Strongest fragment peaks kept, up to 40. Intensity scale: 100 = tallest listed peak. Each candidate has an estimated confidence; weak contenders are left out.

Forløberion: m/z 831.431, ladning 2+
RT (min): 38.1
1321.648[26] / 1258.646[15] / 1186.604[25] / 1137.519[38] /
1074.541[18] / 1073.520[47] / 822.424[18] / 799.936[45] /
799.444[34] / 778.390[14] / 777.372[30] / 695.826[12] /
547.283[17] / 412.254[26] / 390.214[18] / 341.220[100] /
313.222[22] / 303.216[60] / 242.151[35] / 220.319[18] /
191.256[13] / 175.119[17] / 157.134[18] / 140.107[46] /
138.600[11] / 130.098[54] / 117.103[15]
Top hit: K[Propionyl]GVAINM[Oxidation]VTEEDKR
Conf.: 0.85
Other possibilities: nothing close
Modified residues: propionylation on K1 and oxidation on M7
Share of listed intensity explained: 61%
From protein: Eukaryotic initiation factor 4A-I (EIF4A1, P60842)
Observed mass: 1660.847 Da
Stretches of unproven order: K1-G2, N6-V8, T9-E10, E11-D12
Peak annotations:
ion	m/z
a(1)	157.134
y(1)	175.119
b(2)	242.151
y(2)	303.216
a(3)	313.222
b(3)	341.220
b(4)	412.254
y(4)	547.283
y(6)	777.372
prec-H2O++	822.424
y(9)-CH4SO	1073.520
y(9)	1137.519
y(10)-CH4SO	1186.604
y(11)	1321.648

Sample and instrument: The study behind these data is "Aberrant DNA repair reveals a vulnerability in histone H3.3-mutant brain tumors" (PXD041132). Sample origin: Homo sapiens. The sample: run type: blank. Enzyme: trypsin. Acquired on Q Exactive HF with HCD.